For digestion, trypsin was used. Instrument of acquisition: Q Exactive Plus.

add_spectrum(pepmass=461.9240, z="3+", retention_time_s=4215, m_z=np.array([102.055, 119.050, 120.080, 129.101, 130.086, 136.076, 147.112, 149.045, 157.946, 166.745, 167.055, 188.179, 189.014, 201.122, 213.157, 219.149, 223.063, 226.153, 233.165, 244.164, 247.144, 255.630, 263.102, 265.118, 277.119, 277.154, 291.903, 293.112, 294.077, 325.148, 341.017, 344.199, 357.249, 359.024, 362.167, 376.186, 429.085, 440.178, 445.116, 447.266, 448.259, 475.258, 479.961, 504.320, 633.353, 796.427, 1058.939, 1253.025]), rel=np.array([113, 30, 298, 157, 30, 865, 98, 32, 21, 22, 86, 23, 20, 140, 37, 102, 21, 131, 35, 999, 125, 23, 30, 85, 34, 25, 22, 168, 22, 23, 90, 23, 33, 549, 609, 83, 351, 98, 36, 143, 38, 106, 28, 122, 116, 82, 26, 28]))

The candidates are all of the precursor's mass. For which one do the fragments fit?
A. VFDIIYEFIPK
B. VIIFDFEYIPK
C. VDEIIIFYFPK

A, namely VFDIIYEFIPK. How many b and y ions match? 9 for A, 5 for B and 2 for C.

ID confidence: 99%
Peak identities:
y1: 147.112
y2: 244.164
y3: 357.249
y4: 504.320
y5: 633.353
y6: 796.427
b2: 247.144
b3: 362.167
b4: 475.258
y1-H2O: 129.101
y1-NH3: 130.086
y2-H2O: 226.153
a2: 219.149
int FD: 263.102
int YE-CO: 265.118
int EF: 277.119
int IY: 277.154
int YE: 293.112
int FDI: 376.186
int YEF: 440.178
E immonium: 102.055
F immonium: 120.080
Y immonium: 136.076